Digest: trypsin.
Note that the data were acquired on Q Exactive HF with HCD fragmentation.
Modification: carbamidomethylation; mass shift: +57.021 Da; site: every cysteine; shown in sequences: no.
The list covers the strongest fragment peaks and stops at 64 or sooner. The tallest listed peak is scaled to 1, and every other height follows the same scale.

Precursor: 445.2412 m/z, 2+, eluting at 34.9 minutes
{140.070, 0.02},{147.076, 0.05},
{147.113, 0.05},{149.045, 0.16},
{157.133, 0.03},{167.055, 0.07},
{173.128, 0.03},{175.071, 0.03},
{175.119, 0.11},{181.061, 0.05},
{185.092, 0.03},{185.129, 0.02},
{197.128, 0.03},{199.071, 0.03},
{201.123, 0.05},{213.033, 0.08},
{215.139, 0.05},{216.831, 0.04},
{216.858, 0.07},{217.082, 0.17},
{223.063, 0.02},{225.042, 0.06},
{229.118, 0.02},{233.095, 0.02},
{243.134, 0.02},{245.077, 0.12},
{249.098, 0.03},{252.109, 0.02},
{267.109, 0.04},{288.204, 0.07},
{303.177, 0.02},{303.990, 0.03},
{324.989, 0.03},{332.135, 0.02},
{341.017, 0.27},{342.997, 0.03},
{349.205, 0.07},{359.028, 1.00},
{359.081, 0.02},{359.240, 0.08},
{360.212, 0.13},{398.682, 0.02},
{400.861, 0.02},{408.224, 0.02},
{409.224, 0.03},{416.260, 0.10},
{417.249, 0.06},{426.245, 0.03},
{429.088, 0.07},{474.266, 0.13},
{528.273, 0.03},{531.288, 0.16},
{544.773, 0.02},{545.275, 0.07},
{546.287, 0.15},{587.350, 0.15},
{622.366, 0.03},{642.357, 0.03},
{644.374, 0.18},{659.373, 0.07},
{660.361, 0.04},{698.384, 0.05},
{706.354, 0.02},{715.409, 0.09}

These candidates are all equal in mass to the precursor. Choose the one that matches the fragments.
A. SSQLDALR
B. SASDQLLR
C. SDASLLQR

A
Series b and y, matched ions: 7 for A, 3 for B and 3 for C.

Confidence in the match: almost certain
Explained peaks: {"587.350": "y5", "474.266": "y4", "175.119": "y1", "715.409": "y6", "359.240": "y3", "288.204": "y2", "349.205": "y6-H2O²⁺", "698.384": "y6-NH3", "147.076": "a2", "175.071": "b2"}